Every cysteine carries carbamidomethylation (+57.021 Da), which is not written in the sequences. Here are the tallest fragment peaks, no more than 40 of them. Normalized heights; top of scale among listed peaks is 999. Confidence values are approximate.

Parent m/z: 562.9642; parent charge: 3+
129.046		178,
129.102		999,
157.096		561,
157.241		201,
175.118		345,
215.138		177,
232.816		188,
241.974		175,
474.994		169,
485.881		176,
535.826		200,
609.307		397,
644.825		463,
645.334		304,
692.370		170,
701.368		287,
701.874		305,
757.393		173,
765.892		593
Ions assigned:
129.102 a2
765.892 y14++
157.096 b2
644.825 y12++
609.307 y11++
175.118 y1
701.874 y13++ iso1
701.368 y13++
757.393 y14-NH3++
692.370 y13-H2O++
Call: GVELASEQAKENGAKR [90%]
Modifications: none; Elemental formula: C69H119N23O26; Precursor mass error: +0.7 ppm; Explained intensity: 71%; Cleavages seen: 5 of 15; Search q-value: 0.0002; Taxon: Bacillus atrophaeus; Neutral mass: 1685.871 Da; Stretches of unproven order: G1-V2, S6-K15

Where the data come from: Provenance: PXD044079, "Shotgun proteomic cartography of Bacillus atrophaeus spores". Sample origin: Bacillus atrophaeus ATCC 9372. Recorded for this sample: strain: ATCC 9372; material: spores; extract: SDS-PAGE single band, trypsin digest. The proteins underwent trypsin digestion. Instrument of acquisition: Q Exactive HF.